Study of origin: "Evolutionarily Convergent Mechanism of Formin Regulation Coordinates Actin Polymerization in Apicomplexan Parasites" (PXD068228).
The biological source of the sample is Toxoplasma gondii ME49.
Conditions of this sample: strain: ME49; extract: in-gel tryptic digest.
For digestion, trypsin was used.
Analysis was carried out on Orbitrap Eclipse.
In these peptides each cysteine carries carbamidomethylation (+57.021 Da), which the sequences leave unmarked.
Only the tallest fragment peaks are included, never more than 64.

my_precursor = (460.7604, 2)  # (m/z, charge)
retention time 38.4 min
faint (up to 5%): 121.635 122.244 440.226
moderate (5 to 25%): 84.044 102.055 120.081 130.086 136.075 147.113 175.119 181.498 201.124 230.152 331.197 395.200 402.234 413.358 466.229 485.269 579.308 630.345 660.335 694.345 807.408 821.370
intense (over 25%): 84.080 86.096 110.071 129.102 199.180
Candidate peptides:
1. LIDLATM(ox)K	99%
Modifications: oxidation on M7 | Error: +1.5 ppm | Explained intensity: 62% | Bonds covered: 5 of 7 | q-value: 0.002 | Organism: Toxoplasma gondii
Fragment ions:
mz,ion
147.113,y1
395.200,y3
466.229,y4
579.308,y5
694.345,y6
129.102,y1-H2O
130.086,y1-NH3
230.152,y2-CH4SO
331.197,y3-CH4SO
402.234,y4-CH4SO
630.345,y6-CH4SO
199.180,a2
84.080,imm(K-NH3)
86.096,imm(L/I)